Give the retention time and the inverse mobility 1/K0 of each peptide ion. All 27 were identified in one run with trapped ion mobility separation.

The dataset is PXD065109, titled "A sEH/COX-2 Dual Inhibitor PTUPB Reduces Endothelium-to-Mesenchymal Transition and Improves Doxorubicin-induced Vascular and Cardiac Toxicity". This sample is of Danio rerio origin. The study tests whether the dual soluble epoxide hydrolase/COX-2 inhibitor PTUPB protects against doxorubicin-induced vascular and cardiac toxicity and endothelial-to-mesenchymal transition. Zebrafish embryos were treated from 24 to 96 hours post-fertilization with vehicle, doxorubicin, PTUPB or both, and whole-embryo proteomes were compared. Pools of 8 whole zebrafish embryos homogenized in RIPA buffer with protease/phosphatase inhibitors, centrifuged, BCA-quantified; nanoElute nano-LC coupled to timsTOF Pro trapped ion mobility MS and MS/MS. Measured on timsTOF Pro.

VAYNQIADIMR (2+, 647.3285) RT 67.2 min; 1/K0 = 0.896
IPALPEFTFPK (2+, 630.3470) RT 67.9 min; 1/K0 = 0.902
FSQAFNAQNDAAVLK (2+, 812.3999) RT 64.4 min; 1/K0 = 1.041
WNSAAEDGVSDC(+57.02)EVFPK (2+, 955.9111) RT 63.2 min; 1/K0 = 1.082
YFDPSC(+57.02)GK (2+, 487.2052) RT 24.2 min; 1/K0 = 0.778
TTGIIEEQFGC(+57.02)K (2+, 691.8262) RT 62.8 min; 1/K0 = 0.933
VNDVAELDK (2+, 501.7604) RT 25.7 min; 1/K0 = 0.806
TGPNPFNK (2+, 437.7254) RT 25.6 min; 1/K0 = 0.743
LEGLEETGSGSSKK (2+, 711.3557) RT 22.7 min; 1/K0 = 0.992
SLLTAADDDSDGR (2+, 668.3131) RT 59.0 min; 1/K0 = 0.916
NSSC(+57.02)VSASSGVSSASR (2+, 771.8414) RT 20.9 min; 1/K0 = 0.964
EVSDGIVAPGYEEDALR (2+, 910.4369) RT 63.7 min; 1/K0 = 1.072
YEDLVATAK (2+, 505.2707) RT 58.5 min; 1/K0 = 0.819
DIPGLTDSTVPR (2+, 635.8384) RT 61.4 min; 1/K0 = 0.900
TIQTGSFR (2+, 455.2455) RT 25.3 min; 1/K0 = 0.741
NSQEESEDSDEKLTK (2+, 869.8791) RT 19.2 min; 1/K0 = 1.028
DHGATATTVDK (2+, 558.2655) RT 16.4 min; 1/K0 = 0.821
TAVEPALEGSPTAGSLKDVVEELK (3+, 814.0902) RT 67.9 min; 1/K0 = 0.934
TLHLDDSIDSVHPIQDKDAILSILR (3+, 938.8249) RT 70.1 min; 1/K0 = 1.001
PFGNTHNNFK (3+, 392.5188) RT 22.6 min; 1/K0 = 0.719
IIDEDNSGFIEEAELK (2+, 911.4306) RT 66.8 min; 1/K0 = 1.083
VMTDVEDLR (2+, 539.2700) RT 60.0 min; 1/K0 = 0.836
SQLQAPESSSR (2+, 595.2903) RT 21.4 min; 1/K0 = 0.857
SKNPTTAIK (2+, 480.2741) RT 18.4 min; 1/K0 = 0.789
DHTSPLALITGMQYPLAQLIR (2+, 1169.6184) RT 69.6 min; 1/K0 = 1.253
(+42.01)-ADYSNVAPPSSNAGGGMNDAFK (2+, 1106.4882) RT 45.1 min; 1/K0 = 1.164
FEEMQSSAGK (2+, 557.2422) RT 21.9 min; 1/K0 = 0.838